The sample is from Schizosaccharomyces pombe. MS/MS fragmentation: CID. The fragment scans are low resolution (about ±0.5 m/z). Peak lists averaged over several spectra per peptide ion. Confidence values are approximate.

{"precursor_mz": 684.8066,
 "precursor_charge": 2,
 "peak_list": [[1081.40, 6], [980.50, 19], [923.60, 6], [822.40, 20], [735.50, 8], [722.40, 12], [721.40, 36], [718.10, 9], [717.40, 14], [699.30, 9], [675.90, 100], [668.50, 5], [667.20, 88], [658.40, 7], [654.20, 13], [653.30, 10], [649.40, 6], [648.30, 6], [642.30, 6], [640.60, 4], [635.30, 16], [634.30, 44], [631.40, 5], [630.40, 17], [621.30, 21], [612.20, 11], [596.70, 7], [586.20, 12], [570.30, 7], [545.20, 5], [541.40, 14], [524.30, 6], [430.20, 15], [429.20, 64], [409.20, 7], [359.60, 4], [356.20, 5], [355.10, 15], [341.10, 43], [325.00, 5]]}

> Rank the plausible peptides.
ASETGTTSPQSM[+15.9949]R
Estimated confidence: high, 99%

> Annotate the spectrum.
* 409.20 = y3
* 541.40 = y10++
* 630.40 = b7-H2O
* 631.40 = b7-H2O isotope
* 634.30 = y5
* 635.30 = y5 isotope
* 648.30 = b7
* 675.90 = parent-H2O++
* 717.40 = b8-H2O
* 721.40 = y6
* 722.40 = y6 isotope
* 735.50 = b8
* 822.40 = y7
* 923.60 = y8
* 980.50 = y9
* 1081.40 = y10